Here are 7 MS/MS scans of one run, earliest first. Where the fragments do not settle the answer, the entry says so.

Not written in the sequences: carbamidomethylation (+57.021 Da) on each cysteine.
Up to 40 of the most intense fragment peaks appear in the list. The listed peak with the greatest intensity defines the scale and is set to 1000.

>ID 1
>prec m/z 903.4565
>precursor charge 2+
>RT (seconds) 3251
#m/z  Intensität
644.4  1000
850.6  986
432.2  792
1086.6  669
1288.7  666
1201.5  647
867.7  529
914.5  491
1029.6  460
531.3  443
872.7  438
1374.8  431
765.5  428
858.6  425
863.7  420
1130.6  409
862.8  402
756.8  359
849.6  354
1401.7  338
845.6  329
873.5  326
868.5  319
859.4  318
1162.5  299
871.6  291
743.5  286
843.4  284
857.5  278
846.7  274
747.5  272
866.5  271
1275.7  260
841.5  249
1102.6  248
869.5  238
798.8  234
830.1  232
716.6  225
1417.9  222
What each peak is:
m/z 432.2: y3
m/z 531.3: y4
m/z 644.4: y5
m/z 743.5: y6
m/z 765.5: y14(2+)
m/z 857.5: y7
m/z 914.5: y8
m/z 1029.6: y9
m/z 1086.6: y10
m/z 1162.5: b11
m/z 1201.5: y11
m/z 1275.7: b12
m/z 1288.7: y12
m/z 1374.8: b13
m/z 1401.7: y13
Candidates, best first:
1) LYQLSDGN[Deamidated]GNVLVQER | 98%
Error: +1.6 ppm
Share of listed intensity explained: 46%
Stretches of unproven order: L1-Y2, Q14-R16

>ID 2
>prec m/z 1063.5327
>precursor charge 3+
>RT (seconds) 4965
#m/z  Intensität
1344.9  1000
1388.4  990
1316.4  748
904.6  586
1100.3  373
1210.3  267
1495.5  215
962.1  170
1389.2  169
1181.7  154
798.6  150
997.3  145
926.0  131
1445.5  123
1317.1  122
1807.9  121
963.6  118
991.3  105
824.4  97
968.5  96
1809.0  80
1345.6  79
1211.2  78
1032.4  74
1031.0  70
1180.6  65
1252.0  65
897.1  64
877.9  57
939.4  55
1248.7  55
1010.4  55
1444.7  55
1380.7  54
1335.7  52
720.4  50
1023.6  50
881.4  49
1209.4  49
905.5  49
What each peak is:
m/z 824.4: y6
m/z 877.9: y23(3+)
m/z 904.6: y16(2+)
m/z 926.0: y25(3+)
m/z 939.4: y7
m/z 962.1: y17(2+)
m/z 963.6: y26(3+)
m/z 991.3: y27-18(3+)
m/z 997.3: y27(3+)
m/z 1100.3: y19(2+)
m/z 1180.6: y9
m/z 1181.7: y20(2+)
m/z 1210.3: y21(2+)
m/z 1316.4: y23(2+)
m/z 1335.7: y24-18(2+)
m/z 1344.9: y24(2+)
m/z 1380.7: b13
m/z 1388.4: y25(2+)
m/z 1444.7: y26(2+)
m/z 1495.5: y27(2+)
m/z 1807.9: y16
m/z 1809.0: y16 iso1
Candidates, best first:
1) VVTISGPDGYIYDP[Oxidation]AGISGEKIDYMLELR isolated at M+1 | 65%
2) VVTISGPDGYIYDPAGISGEKIDYM[Oxidation]LELR isolated at M+1 | 20%
Positional isomers that this scan does not fully resolve.

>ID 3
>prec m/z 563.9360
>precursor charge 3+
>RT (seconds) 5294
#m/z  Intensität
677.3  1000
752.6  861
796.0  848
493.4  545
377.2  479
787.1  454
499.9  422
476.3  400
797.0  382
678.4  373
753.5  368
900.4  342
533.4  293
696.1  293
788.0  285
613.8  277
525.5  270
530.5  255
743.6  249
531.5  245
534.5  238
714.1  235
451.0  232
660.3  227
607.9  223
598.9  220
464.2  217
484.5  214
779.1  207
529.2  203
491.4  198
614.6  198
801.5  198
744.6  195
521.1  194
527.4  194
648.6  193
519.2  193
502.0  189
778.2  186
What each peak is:
m/z 377.2: y3
m/z 451.0: b7(2+)
m/z 464.2: b4
m/z 476.3: y4
m/z 598.9: b10-18(2+)
m/z 607.9: b10(2+)
m/z 613.8: y10(2+)
m/z 660.3: y6-17
m/z 677.3: y6
m/z 678.4: y6 iso1
m/z 752.6: y12(2+)
m/z 796.0: y13(2+)
m/z 900.4: b7
Candidates, best first:
1) VSNYIDWINSVMAR, carrying a sodium ion in place of a proton (+21.982 Da) at an undetermined site | 90%

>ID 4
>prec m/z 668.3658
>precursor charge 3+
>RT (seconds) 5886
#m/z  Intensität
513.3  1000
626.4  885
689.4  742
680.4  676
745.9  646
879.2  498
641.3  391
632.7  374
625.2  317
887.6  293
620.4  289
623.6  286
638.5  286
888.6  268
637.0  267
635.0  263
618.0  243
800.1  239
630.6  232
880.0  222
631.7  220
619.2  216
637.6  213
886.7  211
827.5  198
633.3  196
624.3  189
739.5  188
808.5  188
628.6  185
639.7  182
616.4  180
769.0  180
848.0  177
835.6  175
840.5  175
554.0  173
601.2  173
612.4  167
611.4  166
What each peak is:
m/z 513.3: y4
m/z 626.4: y5
m/z 632.7: b12(2+)
m/z 635.0: y11(2+)
m/z 680.4: b13-18(2+)
m/z 689.4: b13(2+)
m/z 739.5: y6
m/z 745.9: b14(2+)
m/z 840.5: y7
Candidates, best first:
1) NISAVYSDLAETILPQLR | 90%
Error: +1.0 ppm
Share of listed intensity explained: 41%
Stretches of unproven order: N1-S7, D8-E11, P15-R18

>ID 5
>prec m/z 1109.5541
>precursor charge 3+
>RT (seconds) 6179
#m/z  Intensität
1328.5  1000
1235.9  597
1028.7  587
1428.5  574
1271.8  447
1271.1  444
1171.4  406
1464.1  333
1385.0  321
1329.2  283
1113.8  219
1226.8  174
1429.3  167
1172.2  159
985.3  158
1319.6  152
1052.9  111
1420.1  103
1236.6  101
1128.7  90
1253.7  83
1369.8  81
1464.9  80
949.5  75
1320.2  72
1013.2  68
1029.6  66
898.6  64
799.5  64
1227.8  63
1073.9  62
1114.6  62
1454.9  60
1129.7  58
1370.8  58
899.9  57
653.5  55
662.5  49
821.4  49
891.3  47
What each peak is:
m/z 653.5: b7-18
m/z 662.5: y5
m/z 799.5: y6
m/z 898.6: y7
m/z 985.3: y18(2+)
m/z 1028.7: y19(2+)
m/z 1052.9: y30(3+)
m/z 1113.8: y21(2+)
m/z 1128.7: y9
m/z 1129.7: y9 iso1
m/z 1171.4: y22(2+)
m/z 1226.8: y23-18(2+)
m/z 1235.9: y23(2+)
m/z 1271.1: y24(2+)
m/z 1319.6: y25-18(2+) or y25-17(2+)
m/z 1328.5: y25(2+)
m/z 1369.8: y12
m/z 1370.8: y12 iso1
m/z 1385.0: y26(2+)
m/z 1428.5: y27(2+)
m/z 1454.9: y28-18(2+)
m/z 1464.1: y28(2+)
Candidates, best first:
1) GLTQASLNAQDGISAVQ[Deamidated]TAEGALTEVHDMLQR isolated at M+1 | 55%
2) GLTQASLN[Deamidated]AQDGISAVQTAEGALTEVHDMLQR isolated at M+1 | 15%
3) GLTQASLNAQ[Deamidated]DGISAVQTAEGALTEVHDMLQR isolated at M+1 | 10%
4) GLTQASLNAQDGISAVQTAEGALTEVHDMLQR isolated at M+2 | 10%
Deamidation and a 13C precursor both add about 1 Da.

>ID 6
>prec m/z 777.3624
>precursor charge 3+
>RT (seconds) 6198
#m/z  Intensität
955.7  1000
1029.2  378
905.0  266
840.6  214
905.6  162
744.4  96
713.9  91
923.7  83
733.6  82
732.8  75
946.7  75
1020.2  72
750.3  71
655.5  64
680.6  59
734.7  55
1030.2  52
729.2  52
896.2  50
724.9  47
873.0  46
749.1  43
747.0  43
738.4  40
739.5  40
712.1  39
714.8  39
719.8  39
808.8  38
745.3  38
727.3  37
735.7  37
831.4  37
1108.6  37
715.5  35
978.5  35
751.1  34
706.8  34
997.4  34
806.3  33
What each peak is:
m/z 655.5: y10(2+)
m/z 806.3: y6
m/z 840.6: y13(2+)
m/z 905.0: y14(2+)
m/z 905.6: y7
m/z 955.7: y15(2+)
m/z 1029.2: y16(2+)
Candidates, best first:
1) N[Deamidated]GTFTEEQIQEFVDHFIM[Oxidation]K | 55%
2) NGTFTEEQIQEFVDHFIM[Oxidation]K isolated at M+1 | 20%

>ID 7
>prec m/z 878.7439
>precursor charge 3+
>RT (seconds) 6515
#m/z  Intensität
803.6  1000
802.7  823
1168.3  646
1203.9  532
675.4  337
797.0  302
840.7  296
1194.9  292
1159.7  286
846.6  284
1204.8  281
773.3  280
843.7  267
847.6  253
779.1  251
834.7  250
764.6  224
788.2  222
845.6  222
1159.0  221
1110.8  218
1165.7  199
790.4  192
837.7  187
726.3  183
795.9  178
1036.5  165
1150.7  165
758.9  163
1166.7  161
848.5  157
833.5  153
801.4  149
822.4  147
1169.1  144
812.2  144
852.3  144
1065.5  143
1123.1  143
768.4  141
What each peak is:
m/z 675.4: y5
m/z 790.4: y6
m/z 802.7: y20(3+)
m/z 843.7: y13(2+)
m/z 1036.5: y8
m/z 1165.7: y9
m/z 1166.7: y9 iso1
m/z 1168.3: y19(2+)
m/z 1203.9: y20(2+)
Candidates, best first:
1) DLANGTFTEQEIQEFVDHFIMK with a sodium ion in place of a proton (+21.982 Da); the site is not settled | 40%

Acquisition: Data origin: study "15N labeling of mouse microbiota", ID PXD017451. Sample details: organism: Mus musculus gut microbiota; material: stool; treatment: 15N-labelled diet; mixture: labelled sample plus unlabelled day 0 reference. Digested with trypsin. Acquisition: CID on LTQ Orbitrap Elite. Fragment m/z values are accurate only to about 0.5.